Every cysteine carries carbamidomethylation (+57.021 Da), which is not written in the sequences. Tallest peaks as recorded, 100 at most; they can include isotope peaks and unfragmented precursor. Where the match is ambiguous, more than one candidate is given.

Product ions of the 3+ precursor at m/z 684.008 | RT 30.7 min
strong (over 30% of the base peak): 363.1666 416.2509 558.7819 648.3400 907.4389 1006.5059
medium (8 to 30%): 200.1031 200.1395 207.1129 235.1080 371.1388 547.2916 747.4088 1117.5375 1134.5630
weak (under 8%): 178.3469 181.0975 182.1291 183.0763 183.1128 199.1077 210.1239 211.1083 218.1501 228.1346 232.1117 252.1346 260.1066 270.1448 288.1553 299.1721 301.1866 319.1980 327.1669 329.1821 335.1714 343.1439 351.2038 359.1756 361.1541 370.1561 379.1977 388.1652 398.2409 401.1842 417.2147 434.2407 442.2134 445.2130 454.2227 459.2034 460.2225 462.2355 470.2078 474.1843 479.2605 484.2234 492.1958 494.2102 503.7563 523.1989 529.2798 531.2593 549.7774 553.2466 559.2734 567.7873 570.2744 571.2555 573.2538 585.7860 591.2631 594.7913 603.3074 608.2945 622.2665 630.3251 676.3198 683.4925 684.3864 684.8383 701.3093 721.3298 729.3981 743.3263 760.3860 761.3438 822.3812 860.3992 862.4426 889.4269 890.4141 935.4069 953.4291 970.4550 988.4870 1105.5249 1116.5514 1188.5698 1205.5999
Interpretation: GKTSQPFGLTSGEEAELGGGK - possible, 60%
Observed mass: 2049.002 Da
Matched peaks: 760.39 y8 | 889.43 y9 | 445.21 y9^2 | 988.49 y20-NH3^2 | 270.14 b3-NH3
Further peaks fit a co-eluting peptide: YAQVCVTMPTAK, 2+, precursor 684.84. Ions: 218.15 y2 | 235.11 b2 | 319.20 y3 | 363.17 b3 | 416.25 y4 | 462.24 b4 | 547.29 y5 | 622.27 b5 | 648.34 y6 | 721.33 b6 | 747.41 y7 | 822.38 b7 | 907.44 y8 | 1006.51 y9 | 1134.56 y10 | 1205.60 y11

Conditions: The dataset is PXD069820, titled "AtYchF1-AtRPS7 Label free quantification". Source species: Arabidopsis thaliana. Sample conditions: material: whole seedlings; time: 11 days old. The digestion used trypsin. Instrument used: Orbitrap Fusion Lumos. Fragmentation used: HCD.